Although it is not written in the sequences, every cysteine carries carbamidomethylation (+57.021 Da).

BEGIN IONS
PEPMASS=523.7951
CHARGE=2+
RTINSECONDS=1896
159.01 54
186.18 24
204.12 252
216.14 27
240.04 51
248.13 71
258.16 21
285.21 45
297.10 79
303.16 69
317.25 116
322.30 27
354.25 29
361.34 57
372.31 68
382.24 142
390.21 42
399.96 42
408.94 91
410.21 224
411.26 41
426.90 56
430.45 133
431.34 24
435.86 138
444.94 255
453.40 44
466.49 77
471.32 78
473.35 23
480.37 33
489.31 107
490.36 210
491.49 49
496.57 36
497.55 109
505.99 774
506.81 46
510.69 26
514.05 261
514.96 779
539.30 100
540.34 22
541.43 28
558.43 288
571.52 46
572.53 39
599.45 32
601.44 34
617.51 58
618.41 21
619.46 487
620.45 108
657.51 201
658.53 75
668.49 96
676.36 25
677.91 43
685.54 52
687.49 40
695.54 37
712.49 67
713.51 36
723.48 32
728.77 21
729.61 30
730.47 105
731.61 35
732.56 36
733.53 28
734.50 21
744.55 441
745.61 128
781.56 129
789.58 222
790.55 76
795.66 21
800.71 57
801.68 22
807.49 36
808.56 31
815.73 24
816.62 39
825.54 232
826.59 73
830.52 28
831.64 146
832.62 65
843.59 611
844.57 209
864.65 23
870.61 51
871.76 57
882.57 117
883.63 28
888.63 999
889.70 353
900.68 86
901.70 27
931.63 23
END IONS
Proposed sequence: SAGSSVQLLGK - very strong, 99%
Modifications: none
Chemical formula: C44H79N13O16
Monoisotopic mass: 1045.5768 Da
Residues whose order the peaks leave open: S1-A2
Peak assignments:
- 204.12: y2
- 216.14: b3
- 285.21: b4-H2O
- 303.16: b4
- 317.25: y3
- 372.31: b5-H2O
- 390.21: b5
- 430.45: y4
- 431.34: y4 13C
- 444.94: y9++
- 489.31: b6
- 514.96: prec-H2O++
- 541.43: y5-NH3
- 558.43: y5
- 599.45: b7-H2O
- 617.51: b7
- 618.41: b7 13C
- 657.51: y6
- 658.53: y6 13C
- 712.49: b8-H2O
- 730.47: b8
- 731.61: b8 13C
- 744.55: y7
- 745.61: y7 13C
- 825.54: b9-H2O
- 831.64: y8
- 832.62: y8 13C
- 843.59: b9
- 844.57: b9 13C
- 870.61: y9-H2O
- 882.57: b10-H2O
- 888.63: y9
- 889.70: y9 13C
- 900.68: b10
- 901.70: b10 13C

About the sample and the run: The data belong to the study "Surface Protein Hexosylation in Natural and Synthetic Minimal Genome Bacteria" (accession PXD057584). Organisms in this study: Mycoplasmoides genitalium G37 and Mycoplasma mycoides subsp. capri str. GM12. Recorded for this sample: strain: JCVI-Syn3A; material: membrane-enriched cell fraction; genotype: synthetic minimal genome; medium: SP4 medium with 3 mg/mL maltose; time: stationary phase; extract: trypsin/Lys-C digest, C18 cleanup. Digested with trypsin. Acquisition instrument: LTQ Orbitrap Velos Pro. Expect fragment mass errors of up to 0.5 m/z.